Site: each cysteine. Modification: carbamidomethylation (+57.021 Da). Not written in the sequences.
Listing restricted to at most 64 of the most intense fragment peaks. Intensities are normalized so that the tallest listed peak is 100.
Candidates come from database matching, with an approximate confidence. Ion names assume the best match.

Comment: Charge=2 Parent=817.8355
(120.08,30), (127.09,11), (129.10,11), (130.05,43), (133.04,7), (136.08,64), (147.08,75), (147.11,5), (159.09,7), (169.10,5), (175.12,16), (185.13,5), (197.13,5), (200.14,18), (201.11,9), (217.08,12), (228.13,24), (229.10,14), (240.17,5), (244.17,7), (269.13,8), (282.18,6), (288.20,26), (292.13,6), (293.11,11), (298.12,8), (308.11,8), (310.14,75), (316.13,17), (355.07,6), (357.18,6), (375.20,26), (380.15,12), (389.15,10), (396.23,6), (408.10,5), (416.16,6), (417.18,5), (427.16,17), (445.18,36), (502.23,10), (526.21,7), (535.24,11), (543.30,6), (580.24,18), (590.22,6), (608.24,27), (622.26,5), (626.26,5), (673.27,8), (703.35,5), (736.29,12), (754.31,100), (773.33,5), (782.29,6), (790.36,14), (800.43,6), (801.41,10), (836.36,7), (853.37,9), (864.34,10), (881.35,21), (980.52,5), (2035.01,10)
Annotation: y1 (147.08); y2 (310.14); y4 (526.21); y6 (754.31); y7 (853.37); b2 (228.13); b3 (375.20); b4 (535.24); b5 (622.26); b6 (782.29); b7 (881.35); y1-NH3 (130.05); y2-H2O (292.13); y2-NH3 (293.11); y6-H2O (736.29); y7-NH3 (836.36); b7-NH3 (864.34); a2 (200.14); VP internal (197.13); PM-CO internal (201.11); SE internal (217.08); PM internal (229.10); PMS-H2O internal (298.12); FC internal (308.11); PMS internal (316.13); SEY internal (380.15); CSC internal (408.10); PMSE internal (445.18); PMSEY internal (608.24); imm F (120.08); imm C(cam) (133.04); imm Y (136.08)
What it could be:
1) NLFCSCVPMSEYQ, probability 99%
Modified residues: only the fixed ones | Molecular formula: C69H103N17O23S3 | Monoisotopic mass: 1633.6575 Da | Precursor error: -0.6 ppm | Explained intensity: 73% | Bonds covered: 9 of 12 | Measured neutral mass: 1633.656 Da | Residues the ladder does not order: N1-L2, P8-M9, S10-E11

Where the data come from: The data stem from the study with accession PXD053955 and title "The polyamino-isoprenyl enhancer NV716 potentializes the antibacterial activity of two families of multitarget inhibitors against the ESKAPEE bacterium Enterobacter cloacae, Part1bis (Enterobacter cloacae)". This sample is of Enterobacter cloacae origin. Cells treated overnight with probe plus NV716 were bead-lysed, clicked to desthiobiotin-PEG3-azide and enriched on streptavidin. Proteins ran briefly into a NuPAGE gel and were trypsin digested. LC-MS/MS ran on a Q Exactive Plus with HCD, label-free quantification. The proteins had been digested by trypsin. Acquisition instrument: Q Exactive Plus. Peaks come from MaxQuant's processed lists, in which most multiply charged fragments are given as 1+.